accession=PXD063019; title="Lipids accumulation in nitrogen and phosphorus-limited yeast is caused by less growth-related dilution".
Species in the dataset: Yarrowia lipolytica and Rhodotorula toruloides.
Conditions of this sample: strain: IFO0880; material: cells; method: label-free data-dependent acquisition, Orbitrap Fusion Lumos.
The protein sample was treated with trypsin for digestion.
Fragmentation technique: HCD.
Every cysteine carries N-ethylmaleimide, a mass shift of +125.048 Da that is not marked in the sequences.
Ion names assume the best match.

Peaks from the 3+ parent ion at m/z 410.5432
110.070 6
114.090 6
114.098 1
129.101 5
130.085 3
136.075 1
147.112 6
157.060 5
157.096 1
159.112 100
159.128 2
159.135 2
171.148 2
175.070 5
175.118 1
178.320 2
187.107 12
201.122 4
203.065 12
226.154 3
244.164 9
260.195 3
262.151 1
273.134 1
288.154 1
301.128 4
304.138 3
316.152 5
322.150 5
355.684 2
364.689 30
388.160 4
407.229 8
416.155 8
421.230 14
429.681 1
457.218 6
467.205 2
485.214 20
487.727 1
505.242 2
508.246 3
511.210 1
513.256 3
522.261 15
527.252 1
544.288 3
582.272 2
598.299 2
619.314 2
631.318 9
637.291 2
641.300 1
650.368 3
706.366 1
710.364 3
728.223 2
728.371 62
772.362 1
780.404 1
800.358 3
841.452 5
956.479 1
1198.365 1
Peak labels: 147.112 = y1, 244.164 = y2, 407.229 = y3, 544.288 = y4, 631.318 = y5, 728.371 = y6, 364.689 = y6++, 841.452 = y7, 421.230 = y7++, 956.479 = y8, 522.261 = y9++, 187.107 = b2, 129.101 = y1-H2O, 130.085 = y1-NH3, 226.154 = y2-H2O, 527.252 = y4-NH3, 710.364 = y6-H2O, 355.684 = y6-H2O++, 513.256 = y9-H2O++, 159.112 = a2, 175.070 = int(SD-CO), 203.065 = int(SD), 273.134 = int(HY-CO), 301.128 = int(HY), 304.138 = int(PSH-H2O), 322.150 = int(PSH), 388.160 = int(SHY), 485.214 = int(PSHY), 110.070 = Imm-H, 136.075 = Imm-Y
ID: SVSDLPSHYPK
Probability: 0.99
Modifications: none
Elemental formula: C55H84N14O18
Monoisotopic mass: 1228.6088 Da
Bonds covered: 9 of 10
Observed mass: 1228.608 Da
Peptide ends: one end was not made by the enzyme
Stretches of unproven order: S1-V2